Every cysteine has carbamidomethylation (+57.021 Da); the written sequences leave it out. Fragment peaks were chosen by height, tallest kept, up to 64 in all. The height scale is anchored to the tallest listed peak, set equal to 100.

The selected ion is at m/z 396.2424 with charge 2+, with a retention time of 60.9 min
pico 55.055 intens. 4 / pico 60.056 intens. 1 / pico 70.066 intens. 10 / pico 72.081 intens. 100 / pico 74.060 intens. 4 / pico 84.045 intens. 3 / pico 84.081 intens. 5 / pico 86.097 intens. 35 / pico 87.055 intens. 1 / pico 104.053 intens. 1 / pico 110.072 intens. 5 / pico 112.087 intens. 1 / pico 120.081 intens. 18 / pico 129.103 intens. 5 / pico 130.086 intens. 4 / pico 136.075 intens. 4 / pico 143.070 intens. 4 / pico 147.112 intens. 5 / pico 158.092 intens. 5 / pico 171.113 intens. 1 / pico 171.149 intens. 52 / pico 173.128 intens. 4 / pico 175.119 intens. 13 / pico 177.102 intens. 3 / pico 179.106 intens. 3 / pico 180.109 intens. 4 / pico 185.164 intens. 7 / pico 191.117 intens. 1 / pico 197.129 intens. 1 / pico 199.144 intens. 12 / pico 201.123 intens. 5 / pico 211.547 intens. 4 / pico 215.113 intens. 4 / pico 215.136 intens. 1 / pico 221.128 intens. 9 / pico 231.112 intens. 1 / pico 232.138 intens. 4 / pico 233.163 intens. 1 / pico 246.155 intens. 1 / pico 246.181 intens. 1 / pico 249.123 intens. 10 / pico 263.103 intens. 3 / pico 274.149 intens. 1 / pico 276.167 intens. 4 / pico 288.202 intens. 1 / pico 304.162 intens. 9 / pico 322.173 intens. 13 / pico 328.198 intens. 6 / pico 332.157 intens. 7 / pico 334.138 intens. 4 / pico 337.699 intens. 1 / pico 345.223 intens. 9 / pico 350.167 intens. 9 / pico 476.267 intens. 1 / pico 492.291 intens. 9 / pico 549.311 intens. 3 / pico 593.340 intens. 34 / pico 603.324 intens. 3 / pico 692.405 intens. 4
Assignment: VVTFLGR (0.99)
Elemental formula: C37H62N10O9; Monoisotopic mass: 790.4701 Da; Precursor mass error: +0.2 ppm; Intensity explained: 71%; Bonds covered: 6 of 6; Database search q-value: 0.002; Observed mass: 790.470 Da
Ion assignments:
175.119  y1
232.138  y2
345.223  y3
492.291  y4
593.340  y5
692.405  y6
199.144  b2
158.092  y1-NH3
215.113  y2-NH3
328.198  y3-NH3
337.699  y6-H2O++
171.149  a2
171.113  internal LG
173.128  internal VT-CO
201.123  internal VT
221.128  internal TF-CO
231.112  internal TF-H2O
249.123  internal TF
72.081  Imm-V
74.060  Imm-T
86.097  Imm-L/I
112.087  Imm-R-NH3
120.081  Imm-F

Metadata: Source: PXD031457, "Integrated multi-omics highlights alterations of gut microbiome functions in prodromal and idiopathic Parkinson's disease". The sample: organism: human gut metagenome; material: feces. Proteins were cut into peptides with trypsin. The peptides were measured on Q Exactive HF.